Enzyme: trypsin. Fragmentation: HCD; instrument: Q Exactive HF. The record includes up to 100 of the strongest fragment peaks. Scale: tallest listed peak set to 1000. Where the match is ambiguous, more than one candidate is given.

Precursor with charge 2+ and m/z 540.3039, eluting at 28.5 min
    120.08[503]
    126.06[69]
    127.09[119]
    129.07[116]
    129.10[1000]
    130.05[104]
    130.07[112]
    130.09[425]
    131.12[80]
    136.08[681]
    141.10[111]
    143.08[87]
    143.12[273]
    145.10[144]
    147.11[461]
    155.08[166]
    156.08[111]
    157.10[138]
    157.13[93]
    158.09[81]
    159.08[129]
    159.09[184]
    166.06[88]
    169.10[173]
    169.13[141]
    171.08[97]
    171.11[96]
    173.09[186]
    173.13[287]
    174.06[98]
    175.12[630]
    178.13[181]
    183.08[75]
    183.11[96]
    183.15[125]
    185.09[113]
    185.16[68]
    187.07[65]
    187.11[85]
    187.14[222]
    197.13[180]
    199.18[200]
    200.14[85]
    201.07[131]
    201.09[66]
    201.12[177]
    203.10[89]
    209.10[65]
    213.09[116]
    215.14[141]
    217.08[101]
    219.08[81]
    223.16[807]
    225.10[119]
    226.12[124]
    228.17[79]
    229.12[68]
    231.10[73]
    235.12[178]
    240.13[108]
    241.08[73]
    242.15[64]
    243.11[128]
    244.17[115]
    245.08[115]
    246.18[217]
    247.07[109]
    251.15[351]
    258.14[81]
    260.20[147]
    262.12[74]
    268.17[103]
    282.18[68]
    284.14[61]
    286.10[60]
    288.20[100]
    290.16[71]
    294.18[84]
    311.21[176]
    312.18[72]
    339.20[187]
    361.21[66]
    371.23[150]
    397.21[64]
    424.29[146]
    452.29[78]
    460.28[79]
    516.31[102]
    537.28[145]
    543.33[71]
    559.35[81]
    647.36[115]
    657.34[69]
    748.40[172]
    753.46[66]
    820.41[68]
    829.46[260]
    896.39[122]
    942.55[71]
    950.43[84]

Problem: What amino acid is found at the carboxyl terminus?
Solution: Lysine, written K.

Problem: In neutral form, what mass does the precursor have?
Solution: In daltons, 1078.593, from (m/z − 1.00728) × 2.

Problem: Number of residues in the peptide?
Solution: It has 10 residues.

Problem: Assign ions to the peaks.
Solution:
- y1, 147.11
- y2, 260.20
- y4, 543.33
- y8, 829.46
- b2, 251.15
- b6, 537.28
- b8, 820.41
- y1-H2O, 129.10
- y1-NH3, 130.09
- a2, 223.16
- imm(W), 159.09

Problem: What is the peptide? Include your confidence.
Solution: HISAAGPWLK - 99%